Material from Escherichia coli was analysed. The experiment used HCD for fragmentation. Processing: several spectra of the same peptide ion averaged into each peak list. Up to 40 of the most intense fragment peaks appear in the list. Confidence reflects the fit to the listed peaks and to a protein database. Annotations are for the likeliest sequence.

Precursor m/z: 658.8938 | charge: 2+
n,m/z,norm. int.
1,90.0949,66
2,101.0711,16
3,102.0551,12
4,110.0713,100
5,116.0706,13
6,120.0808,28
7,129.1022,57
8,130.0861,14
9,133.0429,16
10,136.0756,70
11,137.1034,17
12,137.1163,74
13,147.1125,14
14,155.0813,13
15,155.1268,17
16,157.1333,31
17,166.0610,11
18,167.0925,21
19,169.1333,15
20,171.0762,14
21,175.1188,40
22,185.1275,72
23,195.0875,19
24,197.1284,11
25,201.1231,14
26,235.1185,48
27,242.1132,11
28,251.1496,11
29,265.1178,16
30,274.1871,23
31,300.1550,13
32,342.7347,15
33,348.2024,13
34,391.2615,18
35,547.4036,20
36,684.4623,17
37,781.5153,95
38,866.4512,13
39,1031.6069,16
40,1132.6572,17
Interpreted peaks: 547.40 y4; 684.46 y5 +H; 342.73 y5^2+; 781.52 y6 +P; 391.26 y6^2+; 1031.61 y8 +SY; 185.13 b2 +IA; 1132.66 b10; 157.13 a2; 235.12 int. PH; 251.15 int. HL; 348.20 int. PHL; 110.07 immonium H; 136.08 immonium Y
Suggested sequence: IATSYPHLLK[Label:13C(6)15N(2)]R[Label:13C(6)15N(4)] - 0.99
PTMs: a heavy SILAC label on K10 and a heavy SILAC label on R11; Theoretical neutral mass: 1315.7731 Da; Explained intensity: 49%; Bonds covered: 6 of 10; Protein's organism: Escherichia coli